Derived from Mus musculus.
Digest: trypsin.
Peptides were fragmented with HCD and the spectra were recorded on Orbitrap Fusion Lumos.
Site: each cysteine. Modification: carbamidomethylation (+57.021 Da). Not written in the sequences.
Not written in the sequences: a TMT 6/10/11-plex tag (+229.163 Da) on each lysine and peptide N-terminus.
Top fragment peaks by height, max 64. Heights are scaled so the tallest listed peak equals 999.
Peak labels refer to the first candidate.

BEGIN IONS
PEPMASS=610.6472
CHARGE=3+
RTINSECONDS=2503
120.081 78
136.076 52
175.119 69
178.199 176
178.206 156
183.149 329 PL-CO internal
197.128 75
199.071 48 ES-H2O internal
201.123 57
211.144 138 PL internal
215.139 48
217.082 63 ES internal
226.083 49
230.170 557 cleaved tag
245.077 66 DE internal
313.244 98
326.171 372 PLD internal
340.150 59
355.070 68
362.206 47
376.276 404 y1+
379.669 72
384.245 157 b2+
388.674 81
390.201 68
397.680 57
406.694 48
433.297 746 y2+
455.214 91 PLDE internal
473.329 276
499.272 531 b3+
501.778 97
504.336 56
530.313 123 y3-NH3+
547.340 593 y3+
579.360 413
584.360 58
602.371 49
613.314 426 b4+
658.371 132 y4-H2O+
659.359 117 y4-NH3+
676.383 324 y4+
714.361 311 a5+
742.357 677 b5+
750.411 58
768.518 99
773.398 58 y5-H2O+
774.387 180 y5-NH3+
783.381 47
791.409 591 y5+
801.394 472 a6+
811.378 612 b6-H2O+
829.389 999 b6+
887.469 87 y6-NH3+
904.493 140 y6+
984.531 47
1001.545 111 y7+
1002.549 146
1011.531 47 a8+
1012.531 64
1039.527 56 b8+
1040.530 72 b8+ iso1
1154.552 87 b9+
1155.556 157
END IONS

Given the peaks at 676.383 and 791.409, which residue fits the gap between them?
Measured gap 115.026 versus residue mass 115.027: a match to aspartate (D).

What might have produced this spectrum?
PGDNESPLDENGK
Certainty: confident, 99%

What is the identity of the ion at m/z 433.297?
m/z 433.297: y2+, the last 2 residues (GK), charge 1+.

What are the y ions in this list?
y1, y2, y3, y4, y5, y6 and y7.

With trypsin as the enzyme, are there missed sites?
Missed sites: 0.

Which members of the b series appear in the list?
b2, b3, b4, b5, b6, b8 and b9.